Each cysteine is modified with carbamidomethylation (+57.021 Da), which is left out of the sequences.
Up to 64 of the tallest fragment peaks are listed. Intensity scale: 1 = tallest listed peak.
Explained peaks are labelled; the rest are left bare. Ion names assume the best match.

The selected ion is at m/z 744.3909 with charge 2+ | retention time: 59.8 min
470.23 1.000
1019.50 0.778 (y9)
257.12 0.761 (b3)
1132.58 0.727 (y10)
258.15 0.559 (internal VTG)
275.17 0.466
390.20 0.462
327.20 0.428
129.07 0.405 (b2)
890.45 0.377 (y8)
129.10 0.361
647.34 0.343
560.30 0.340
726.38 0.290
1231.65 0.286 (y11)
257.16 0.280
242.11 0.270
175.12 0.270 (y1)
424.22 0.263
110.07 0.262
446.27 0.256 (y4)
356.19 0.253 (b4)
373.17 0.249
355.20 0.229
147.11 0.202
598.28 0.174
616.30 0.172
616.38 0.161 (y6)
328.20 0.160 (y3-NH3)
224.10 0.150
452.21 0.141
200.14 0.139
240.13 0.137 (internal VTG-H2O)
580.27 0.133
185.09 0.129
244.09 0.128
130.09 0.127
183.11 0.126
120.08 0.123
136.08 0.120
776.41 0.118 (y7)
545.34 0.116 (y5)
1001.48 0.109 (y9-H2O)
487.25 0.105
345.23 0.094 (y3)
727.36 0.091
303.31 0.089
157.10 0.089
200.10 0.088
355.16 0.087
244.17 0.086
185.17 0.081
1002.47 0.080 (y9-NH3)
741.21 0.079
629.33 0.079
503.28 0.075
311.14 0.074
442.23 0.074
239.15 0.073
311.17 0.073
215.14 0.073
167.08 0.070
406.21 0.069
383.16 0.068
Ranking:
1) GAQVIENCAVTGIR [very high]
PTMs: only the fixed ones
Formula: C61H106N20O21S
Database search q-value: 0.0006
From protein: Sarcosine dehydrogenase, mitochondrial (Sardh, Q99LB7)
Location: 229-242
Observed mass: 1486.767 Da

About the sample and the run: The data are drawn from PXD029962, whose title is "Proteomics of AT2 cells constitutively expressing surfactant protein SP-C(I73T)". Source species: Mus musculus. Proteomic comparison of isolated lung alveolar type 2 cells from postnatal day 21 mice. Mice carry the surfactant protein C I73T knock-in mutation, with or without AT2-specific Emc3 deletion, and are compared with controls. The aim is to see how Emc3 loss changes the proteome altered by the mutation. The sample: strain: C57BL/6J; material: isolated lung alveolar type 2 cells; genotype: wild type (WT/CreERT). The proteins had been digested by trypsin. Fragment spectra were generated by HCD and measured on Q Exactive HF.